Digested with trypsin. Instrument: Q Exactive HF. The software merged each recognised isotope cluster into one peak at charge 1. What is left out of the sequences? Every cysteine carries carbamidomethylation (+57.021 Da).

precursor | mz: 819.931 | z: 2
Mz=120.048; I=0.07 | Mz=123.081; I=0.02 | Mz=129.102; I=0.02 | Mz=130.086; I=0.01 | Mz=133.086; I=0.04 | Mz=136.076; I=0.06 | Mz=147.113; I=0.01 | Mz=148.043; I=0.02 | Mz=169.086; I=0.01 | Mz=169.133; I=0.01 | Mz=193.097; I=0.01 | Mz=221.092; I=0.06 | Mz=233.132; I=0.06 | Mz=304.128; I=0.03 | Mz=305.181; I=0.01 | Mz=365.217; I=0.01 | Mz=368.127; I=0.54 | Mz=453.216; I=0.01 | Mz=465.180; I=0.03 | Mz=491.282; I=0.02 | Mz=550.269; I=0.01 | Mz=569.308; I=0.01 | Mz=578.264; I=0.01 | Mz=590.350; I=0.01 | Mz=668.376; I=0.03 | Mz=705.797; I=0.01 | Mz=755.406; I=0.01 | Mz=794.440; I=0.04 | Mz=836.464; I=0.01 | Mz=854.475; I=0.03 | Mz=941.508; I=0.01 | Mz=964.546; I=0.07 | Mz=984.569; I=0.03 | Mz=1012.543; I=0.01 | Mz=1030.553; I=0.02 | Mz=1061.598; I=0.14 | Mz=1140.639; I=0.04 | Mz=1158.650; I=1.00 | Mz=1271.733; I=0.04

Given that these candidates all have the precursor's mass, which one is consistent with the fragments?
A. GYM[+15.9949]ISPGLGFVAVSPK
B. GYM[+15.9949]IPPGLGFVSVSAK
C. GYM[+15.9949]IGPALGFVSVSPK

Answer: B (GYM[+15.9949]IPPGLGFVSVSAK).

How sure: confident
Assigned peaks: 129.102 y_1-H2O, 130.086 y_1-NH3, 136.076 Imm-Y, 147.113 y_1, 193.097 a_2, 221.092 b_2, 304.128 b_3-CH4SO, 305.181 y_3, 365.217 internal-IPPG, 368.127 b_3, 491.282 y_5, 550.269 a_5, 569.308 internal-PPGLGF, 578.264 b_5, 590.350 y_6, 794.440 y_8, 964.546 y_10, 1061.598 y_11, 1140.639 y_12-H2O, 1158.650 y_12, 1271.733 y_13